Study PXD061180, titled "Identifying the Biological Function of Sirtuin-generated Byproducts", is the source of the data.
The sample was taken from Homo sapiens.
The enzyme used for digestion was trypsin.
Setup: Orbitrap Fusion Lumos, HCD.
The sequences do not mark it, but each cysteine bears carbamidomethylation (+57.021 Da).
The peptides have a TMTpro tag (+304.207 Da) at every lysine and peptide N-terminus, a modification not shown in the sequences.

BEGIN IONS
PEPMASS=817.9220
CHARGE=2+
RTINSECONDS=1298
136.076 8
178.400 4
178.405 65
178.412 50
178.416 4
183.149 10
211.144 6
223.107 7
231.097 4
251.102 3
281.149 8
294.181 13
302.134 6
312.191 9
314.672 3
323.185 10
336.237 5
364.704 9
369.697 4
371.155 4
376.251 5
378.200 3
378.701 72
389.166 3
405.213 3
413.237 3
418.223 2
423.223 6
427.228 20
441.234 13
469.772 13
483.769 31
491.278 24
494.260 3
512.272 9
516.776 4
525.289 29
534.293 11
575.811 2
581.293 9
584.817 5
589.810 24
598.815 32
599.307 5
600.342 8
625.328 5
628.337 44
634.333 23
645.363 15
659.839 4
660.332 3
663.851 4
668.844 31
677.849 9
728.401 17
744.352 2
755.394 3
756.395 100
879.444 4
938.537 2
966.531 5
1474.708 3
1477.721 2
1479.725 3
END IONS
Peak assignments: imm Y = 136.076; PL-CO internal = 183.149; PL internal = 211.144; SY-CO internal = 223.107; TE internal = 231.097; SY internal = 251.102; y(2) = 281.149; PLT-H2O internal = 294.181; TEA internal = 302.134; PLT internal = 312.191; b(1) = 376.251; TEAS internal = 389.166; PLTE internal = 441.234; b(6)++ = 483.769; b(2) = 491.278; PLTEA internal = 512.272; b(7)-H2O++ = 525.289; b(7)++ = 534.293; b(8)-H2O++ = 589.810; b(8)++ = 598.815; PLTEAS internal = 599.307; a(3) = 600.342; b(9)-H2O++ = 625.328; b(3) = 628.337; b(9)++ = 634.333; b(10)-H2O++ = 668.844; b(10)++ = 677.849; a(4) = 728.401; b(4) = 756.395; y(8) = 879.444; a(6) = 938.537; b(6) = 966.531
Putative IDs: {"ADHQPLTEASYV": 0.99}
Modifications: only the fixed ones | Formula: C66[13C]7H112N16[15N]2O24 | Calculated mass: 1633.8272 Da | Share of listed intensity explained: 60% | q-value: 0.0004 | Neutral mass: 1633.829 Da | Cleavage: one end was not made by the enzyme | Order not fixed by the main ion series: P5-L6, Y11-V12